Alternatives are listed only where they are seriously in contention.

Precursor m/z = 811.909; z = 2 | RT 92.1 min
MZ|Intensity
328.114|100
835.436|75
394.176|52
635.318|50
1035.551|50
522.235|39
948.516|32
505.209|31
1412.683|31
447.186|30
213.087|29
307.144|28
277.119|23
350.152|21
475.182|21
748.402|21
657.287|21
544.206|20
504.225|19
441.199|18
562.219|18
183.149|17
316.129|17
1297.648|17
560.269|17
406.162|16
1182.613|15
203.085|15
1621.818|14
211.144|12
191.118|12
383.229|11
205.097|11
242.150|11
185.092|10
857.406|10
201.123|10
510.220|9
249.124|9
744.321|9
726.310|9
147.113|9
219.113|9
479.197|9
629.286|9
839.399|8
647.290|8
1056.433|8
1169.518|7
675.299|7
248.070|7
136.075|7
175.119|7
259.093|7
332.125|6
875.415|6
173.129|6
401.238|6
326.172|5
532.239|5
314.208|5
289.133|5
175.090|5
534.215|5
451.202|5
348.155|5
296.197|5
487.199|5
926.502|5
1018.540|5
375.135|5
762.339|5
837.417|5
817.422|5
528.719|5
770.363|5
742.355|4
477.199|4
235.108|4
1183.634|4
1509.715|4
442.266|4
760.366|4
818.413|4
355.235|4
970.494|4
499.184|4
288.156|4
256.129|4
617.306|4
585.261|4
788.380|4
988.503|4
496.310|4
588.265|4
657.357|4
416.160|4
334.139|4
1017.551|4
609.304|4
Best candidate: LPDDFSISIIQSC(cam)K
Reliability: near certain, 99%
Other possibilities: -
Molecular formula: C71H115N17O24S
Share of listed intensity explained: 67%
Cleavages seen: 13 of 13
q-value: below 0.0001
Residues the ladder does not order: none
Peak annotations:
* 147.113 = y1
* 173.129 = internal SI-CO
* 183.149 = a2
* 185.092 = internal PD-CO
* 201.123 = internal SI
* 211.144 = b2
* 213.087 = internal PD
* 235.108 = internal FS
* 242.150 = internal IQ
* 248.070 = internal SC(cam)
* 288.156 = internal SIS
* 289.133 = y2-H2O
* 296.197 = internal ISI-H2O
* 307.144 = y2
* 314.208 = internal ISI
* 326.172 = b3
* 328.114 = internal PDD
* 355.235 = internal IIQ
* 394.176 = y3
* 401.238 = internal SISI
* 441.199 = b4
* 442.266 = internal SIIQ
* 475.182 = internal PDDF
* 504.225 = y4-H2O
* 505.209 = y4-NH3
* 522.235 = y4
* 560.269 = a5
* 562.219 = internal PDDFS
* 588.265 = b5
* 617.306 = y5-H2O
* 635.318 = y5
* 657.287 = b6-H2O
* 675.299 = b6
* 748.402 = y6
* 788.380 = b7
* 817.422 = y7-H2O
* 818.413 = y7-NH3
* 835.436 = y7
* 857.406 = b8-H2O
* 875.415 = b8
* 948.516 = y8
* 970.494 = b9-H2O
* 988.503 = b9
* 1017.551 = y9-H2O
* 1035.551 = y9
* 1182.613 = y10
* 1297.648 = y11
* 1412.683 = y12
* 1509.715 = y13

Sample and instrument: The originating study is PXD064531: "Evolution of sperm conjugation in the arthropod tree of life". Sample details: organism: Cuerna striata; material: spermatostyles (pooled from several males); extract: SDS-PAGE gel slice, in-gel tryptic digest; fraction: gel slice 2. The proteins had been digested by trypsin. Measurements were performed with Orbitrap Fusion Lumos as the instrument.